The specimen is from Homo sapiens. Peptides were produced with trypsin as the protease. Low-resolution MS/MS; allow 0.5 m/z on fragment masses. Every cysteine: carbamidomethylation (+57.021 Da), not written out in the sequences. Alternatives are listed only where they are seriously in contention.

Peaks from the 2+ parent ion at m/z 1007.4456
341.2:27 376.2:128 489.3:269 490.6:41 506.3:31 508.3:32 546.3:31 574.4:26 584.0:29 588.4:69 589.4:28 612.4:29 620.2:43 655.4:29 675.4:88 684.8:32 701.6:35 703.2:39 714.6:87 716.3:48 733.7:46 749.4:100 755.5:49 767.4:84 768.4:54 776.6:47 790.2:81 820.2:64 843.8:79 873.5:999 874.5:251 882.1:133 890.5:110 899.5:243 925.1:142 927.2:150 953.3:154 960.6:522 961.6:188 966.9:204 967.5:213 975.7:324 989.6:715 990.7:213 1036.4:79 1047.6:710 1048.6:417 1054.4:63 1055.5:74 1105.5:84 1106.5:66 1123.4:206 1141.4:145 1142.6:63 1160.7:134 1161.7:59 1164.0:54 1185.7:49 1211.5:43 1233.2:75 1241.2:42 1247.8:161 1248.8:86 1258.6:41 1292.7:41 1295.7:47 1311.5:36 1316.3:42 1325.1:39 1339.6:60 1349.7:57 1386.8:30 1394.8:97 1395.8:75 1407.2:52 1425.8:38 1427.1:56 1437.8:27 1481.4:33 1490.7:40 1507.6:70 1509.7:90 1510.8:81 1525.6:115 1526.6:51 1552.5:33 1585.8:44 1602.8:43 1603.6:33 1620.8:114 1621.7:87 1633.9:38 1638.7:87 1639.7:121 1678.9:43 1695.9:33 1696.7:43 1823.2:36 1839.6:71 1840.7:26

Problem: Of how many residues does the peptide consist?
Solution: Length: 19 residues.

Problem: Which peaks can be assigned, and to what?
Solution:
376.2,y4
489.3,y5
588.4,y6
589.4,y6+i
620.2,b5
675.4,y7
749.4,b6-18
755.5,y15(2+)
767.4,b6
768.4,b6+i
873.5,y9
874.5,y9+i
890.5,y17-18(2+)
899.5,y17(2+)
960.6,y10
961.6,y10+i
967.5,b8
1036.4,b9-18
1047.6,y11
1048.6,y11+i
1054.4,b9
1123.4,b10-18
1141.4,b10
1160.7,y12
1161.7,y12+i
1247.8,y13
1248.8,y13+i
1311.5,a12
1339.6,b12
1394.8,y14
1395.8,y14+i
1507.6,b14-18
1509.7,y15
1510.8,y15+i
1525.6,b14
1526.6,b14+i
1620.8,b15-18 or y16-17
1638.7,b15
1695.9,b16
1696.7,b16+i

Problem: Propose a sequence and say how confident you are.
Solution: SECQDM(ox)SLSSPTSVLGGSR [confident, 99%]

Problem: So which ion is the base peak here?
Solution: That's y9 at m/z 873.5, in other words the last 9 residues (PTSVLGGSR), charge 1+.